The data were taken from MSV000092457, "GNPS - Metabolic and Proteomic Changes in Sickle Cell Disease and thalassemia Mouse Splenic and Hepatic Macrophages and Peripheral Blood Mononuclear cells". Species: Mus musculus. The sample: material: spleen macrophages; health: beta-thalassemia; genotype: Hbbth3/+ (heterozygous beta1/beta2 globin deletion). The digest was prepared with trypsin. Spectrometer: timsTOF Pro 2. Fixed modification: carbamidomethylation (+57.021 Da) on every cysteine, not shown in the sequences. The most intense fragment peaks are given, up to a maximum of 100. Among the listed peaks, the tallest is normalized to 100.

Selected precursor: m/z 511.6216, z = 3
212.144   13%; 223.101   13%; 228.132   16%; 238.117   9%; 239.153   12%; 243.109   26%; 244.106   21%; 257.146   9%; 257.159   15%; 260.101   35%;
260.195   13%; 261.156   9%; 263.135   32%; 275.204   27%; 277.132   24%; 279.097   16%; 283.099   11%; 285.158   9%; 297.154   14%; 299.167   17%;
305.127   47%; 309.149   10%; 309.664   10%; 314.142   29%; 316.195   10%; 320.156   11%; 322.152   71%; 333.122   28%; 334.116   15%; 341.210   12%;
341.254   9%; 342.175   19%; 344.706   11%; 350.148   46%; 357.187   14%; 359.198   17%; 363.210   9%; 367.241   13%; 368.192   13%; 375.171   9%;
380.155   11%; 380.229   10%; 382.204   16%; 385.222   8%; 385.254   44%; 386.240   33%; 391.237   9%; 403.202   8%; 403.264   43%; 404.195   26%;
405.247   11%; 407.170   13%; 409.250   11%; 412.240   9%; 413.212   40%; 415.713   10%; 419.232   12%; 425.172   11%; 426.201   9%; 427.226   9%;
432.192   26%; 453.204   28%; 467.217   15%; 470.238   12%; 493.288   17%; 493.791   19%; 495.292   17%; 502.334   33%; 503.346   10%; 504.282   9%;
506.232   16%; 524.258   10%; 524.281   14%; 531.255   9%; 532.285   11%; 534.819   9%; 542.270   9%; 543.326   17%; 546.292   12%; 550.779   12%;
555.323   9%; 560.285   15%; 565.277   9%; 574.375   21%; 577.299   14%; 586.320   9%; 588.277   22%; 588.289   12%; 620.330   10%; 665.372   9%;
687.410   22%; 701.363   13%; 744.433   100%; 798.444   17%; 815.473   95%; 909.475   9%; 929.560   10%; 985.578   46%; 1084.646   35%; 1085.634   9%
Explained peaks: y2 = 275.204 | y3 = 403.264 | y4 = 502.334 | y6 = 687.410 | y7 = 744.433 | y8 = 815.473 | y10 = 985.578 | y10^2+ = 493.288 | y11 = 1084.646 | b2 = 350.148 | y3-H2O = 385.254 | y3-NH3 = 386.240 | y8-NH3 = 798.444 | y13-NH3^2+ = 665.372 | a2 = 322.152 | internal AGN = 243.109 | internal AGNA = 314.142 | internal GNAV = 342.175 | internal NAVQ = 413.212 | y10^2+ M+1 = 493.791
Call: WYVVGLAGNAVQKK (firm)
Calculated monoisotopic mass: 1531.8511 Da | Explained intensity: 41% | Backbone bonds with an ion: 9 of 13 | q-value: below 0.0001 | Residues the ladder does not order: W1-Y2, G5-L6, N9-A10